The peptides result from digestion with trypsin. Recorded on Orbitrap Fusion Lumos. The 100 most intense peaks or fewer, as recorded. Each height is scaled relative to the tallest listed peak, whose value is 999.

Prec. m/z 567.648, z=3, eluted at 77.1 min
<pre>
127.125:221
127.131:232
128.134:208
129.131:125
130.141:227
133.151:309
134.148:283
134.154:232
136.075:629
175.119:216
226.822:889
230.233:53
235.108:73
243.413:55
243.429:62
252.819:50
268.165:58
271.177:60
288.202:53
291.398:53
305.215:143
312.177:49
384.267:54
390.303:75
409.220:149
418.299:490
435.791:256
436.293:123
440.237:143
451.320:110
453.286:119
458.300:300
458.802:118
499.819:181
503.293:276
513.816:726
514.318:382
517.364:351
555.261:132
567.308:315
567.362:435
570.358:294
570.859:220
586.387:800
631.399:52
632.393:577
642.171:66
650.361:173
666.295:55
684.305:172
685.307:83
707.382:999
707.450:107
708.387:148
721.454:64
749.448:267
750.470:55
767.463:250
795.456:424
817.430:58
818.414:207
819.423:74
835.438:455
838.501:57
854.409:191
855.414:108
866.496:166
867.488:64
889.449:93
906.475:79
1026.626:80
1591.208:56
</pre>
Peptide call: (+304.21)-IVS(+27.99)YAQGFSQLR
Reliability: 0.90
Alternatives: nothing close
Monoisotopic mass: 1699.9218 Da
Matched intensity: 52%
Bond coverage: 10 of 11
Neutral mass: 1699.922 Da
Order not shown by the fragments: S9-Q10
Annotation:
- y6, 707.382
- imm Y, 136.075
- b3, 632.393
- b1, 418.299
- y7, 835.438
- b4, 795.456
- b2, 517.364
- tag reporter, 133.151
- tag reporter, 134.148
- y4, 503.293
- a4, 767.463
- tag reporter, 127.131
- tag reporter, 134.154
- tag reporter, 130.141
- tag reporter, 127.125
- y1, 175.119
- tag reporter, 128.134
- y7-NH3, 818.414
- y5, 650.361
- b5, 866.496
- y7-H2O^2, 409.220
- y6 M+1, 708.387
- whole tag, 305.215
- tag reporter, 129.131
- y8-NH3, 889.449
- y8, 906.475
- a1, 390.303
- y7-NH3 M+1, 819.423
- YA internal, 235.108
- y2-NH3, 271.177
- y7-H2O, 817.430
- a5, 838.501
- y2, 288.202